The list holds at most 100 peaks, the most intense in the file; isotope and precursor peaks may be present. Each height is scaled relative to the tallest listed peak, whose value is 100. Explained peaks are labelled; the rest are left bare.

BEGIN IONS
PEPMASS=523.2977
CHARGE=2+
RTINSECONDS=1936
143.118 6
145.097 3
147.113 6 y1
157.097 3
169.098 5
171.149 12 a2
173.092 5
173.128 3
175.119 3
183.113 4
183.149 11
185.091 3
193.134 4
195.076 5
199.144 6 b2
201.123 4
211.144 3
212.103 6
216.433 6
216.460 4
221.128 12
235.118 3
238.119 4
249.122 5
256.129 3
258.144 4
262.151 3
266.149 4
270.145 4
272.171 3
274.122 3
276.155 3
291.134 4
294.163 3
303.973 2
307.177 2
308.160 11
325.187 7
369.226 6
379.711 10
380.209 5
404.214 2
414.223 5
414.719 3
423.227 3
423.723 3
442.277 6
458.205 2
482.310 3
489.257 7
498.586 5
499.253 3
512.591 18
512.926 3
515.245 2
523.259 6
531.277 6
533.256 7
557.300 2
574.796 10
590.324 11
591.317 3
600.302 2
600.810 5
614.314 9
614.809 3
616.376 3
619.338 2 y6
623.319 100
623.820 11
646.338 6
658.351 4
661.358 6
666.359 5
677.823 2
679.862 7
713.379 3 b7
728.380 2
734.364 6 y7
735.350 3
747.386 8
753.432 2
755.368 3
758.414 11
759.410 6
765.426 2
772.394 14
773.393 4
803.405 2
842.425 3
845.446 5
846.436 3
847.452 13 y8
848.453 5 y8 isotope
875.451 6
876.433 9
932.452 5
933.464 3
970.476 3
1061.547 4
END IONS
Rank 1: VVLDQTGVSK - 70%; VVLGSGISEGK - 20%
The fragments do not clearly separate these candidates.
Measured neutral mass: 1044.581 Da
Looks chimeric with: LSSPATLNSR, charge 2, m/z 523.29; its peaks: 175.119 is y1 | 201.123 is b2 | 262.151 is y2 | 590.324 is y5 | 661.358 is y6 | 758.414 is y7 | 845.446 is y8

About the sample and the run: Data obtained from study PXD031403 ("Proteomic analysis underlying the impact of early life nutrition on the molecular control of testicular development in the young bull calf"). Sample organism: Bos taurus. Recorded for this sample: material: testes parenchyma. Cleaved with trypsin. For these measurements the instrument was Q Exactive and fragmentation was done by HCD.